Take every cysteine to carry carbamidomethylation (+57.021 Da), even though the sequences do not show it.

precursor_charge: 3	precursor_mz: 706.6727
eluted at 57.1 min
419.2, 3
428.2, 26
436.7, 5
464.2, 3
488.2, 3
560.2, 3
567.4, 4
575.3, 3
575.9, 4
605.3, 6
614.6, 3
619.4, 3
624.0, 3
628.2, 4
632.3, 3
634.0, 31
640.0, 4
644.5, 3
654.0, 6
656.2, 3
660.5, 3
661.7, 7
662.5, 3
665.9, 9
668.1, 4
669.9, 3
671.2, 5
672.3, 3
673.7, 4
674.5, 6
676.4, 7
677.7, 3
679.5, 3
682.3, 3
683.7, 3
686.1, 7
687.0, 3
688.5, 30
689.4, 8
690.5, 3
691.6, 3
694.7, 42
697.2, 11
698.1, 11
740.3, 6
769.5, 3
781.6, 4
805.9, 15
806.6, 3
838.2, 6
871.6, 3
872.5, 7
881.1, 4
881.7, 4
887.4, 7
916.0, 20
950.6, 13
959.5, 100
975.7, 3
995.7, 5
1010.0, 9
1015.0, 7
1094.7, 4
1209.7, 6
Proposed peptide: VTSGYMGGHIENPTYEQVK(+8)
Confidence in the match: 0.99
Also possible: none
Monoisotopic mass: 2116.9979 Da; Intensity explained: 40%; Backbone bonds with an ion: 7 of 18; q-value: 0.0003; Protein's organism: Staphylococcus aureus; Neutral mass: 2116.996 Da
Fragment annotation: 624.0 (b_12^2); 634.0 (y_17-H2O^3); 740.3 (y_13^2); 805.9 (y_14^2); 872.5 (y_7); 887.4 (y_15^2); 916.0 (y_16^2); 950.6 (y_17-H2O^2); 959.5 (y_17^2); 1010.0 (y_18^2)

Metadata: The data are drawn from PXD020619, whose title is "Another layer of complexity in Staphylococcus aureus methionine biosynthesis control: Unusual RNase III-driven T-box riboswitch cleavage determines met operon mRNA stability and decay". The sample was taken from Staphylococcus aureus subsp. aureus str. Newman. Protease for the digest: trypsin. The peptide ions were fragmented by CID. Expect fragment mass errors of up to 0.5 m/z.